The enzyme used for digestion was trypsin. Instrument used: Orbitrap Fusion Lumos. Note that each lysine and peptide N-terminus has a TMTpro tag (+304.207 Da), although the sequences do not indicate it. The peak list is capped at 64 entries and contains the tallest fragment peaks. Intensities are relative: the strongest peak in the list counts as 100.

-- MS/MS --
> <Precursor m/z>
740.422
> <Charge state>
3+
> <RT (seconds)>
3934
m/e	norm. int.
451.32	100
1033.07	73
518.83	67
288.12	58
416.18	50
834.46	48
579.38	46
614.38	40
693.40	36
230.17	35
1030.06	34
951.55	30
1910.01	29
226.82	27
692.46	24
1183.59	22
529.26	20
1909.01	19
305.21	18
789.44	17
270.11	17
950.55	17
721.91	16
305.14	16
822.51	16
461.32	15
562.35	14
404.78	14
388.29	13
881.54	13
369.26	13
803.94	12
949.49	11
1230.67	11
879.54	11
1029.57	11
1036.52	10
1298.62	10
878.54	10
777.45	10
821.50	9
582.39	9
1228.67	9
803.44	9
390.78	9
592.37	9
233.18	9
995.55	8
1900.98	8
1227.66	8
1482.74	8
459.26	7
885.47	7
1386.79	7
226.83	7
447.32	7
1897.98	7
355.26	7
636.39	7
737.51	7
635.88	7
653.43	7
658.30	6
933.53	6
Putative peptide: KAIDFSDGYYK (confidence 99%)
Formula: C85[13C]21H162N16[15N]6O28 | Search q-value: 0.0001 | Measured neutral mass: 2218.244 Da
Identified fragments:
ion	m/z
y1	451.32
b4^2	518.83
y4	834.46
y2	614.38
b7^2	693.40
y7	1183.59
tag ion	305.21
b8^2	721.91
b3^2	461.32
b2^2	404.78
b1^2	369.26
b9^2 iso1	803.94
y5	949.49
y6	1036.52
y8	1298.62
y3	777.45
b9^2	803.44
b5^2	592.37
y10	1482.74
b6^2 iso1	636.39
b1	737.51
b6^2	635.88